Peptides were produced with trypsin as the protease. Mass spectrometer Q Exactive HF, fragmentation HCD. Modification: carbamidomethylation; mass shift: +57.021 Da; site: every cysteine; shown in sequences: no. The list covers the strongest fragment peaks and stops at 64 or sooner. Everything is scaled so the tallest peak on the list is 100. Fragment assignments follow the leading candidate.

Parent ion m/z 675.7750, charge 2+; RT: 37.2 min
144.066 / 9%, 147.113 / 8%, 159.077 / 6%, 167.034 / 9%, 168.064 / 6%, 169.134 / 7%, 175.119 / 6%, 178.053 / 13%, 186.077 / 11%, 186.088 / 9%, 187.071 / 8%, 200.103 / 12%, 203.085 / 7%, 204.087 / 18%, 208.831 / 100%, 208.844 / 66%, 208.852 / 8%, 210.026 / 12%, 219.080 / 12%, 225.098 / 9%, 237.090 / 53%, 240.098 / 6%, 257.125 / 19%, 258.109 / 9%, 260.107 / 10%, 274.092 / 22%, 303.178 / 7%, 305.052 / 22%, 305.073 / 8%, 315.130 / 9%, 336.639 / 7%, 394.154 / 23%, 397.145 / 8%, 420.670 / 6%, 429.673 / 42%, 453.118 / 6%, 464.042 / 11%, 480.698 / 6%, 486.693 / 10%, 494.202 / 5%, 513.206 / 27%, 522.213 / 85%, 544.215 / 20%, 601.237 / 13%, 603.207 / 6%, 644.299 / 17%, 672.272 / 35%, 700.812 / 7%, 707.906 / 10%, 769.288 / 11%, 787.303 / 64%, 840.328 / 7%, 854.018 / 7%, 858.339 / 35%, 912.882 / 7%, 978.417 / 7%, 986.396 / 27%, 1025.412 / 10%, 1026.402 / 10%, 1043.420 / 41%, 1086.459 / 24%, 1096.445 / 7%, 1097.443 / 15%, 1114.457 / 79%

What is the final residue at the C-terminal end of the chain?
S = serine.

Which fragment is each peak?
522.213 (b11 2+) | 1114.457 (b12) | 787.303 (b8) | 237.090 (y2) | 429.673 (b9 2+) | 1043.420 (b11) | 672.272 (b7) | 858.339 (b9) | 513.206 (b11-H2O 2+) | 986.396 (b10) | 1086.459 (a12) | 394.154 (b8 2+) | 544.215 (b5) | 257.125 (internal-AQG) | 601.237 (b6) | 219.080 (y2-H2O) | 200.103 (internal-AQ) | 769.288 (b8-H2O) | 1025.412 (b11-H2O) | 260.107 (internal-GAM) | 186.088 (internal-QG) | 315.130 (internal-DAQ) | 225.098 (b2) | 258.109 (internal-ADA) | 397.145 (b4) | 187.071 (internal-AD) | 336.639 (b7 2+) | 1096.445 (b12-H2O) | 840.328 (b9-H2O) | 203.085 (internal-AM) | 159.077 (internal-AD-CO) | 420.670 (b9-H2O 2+)

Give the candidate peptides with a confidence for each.
HSGDFGADAQGAMS
Est. probability: 99%

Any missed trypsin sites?
None.

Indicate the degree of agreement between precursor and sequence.
The calculated m/z comes out at 675.7726, for an error of +3.6 ppm.

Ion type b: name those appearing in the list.
b2, b4, b5, b6, b7, b8, b9, b10, b11 and b12.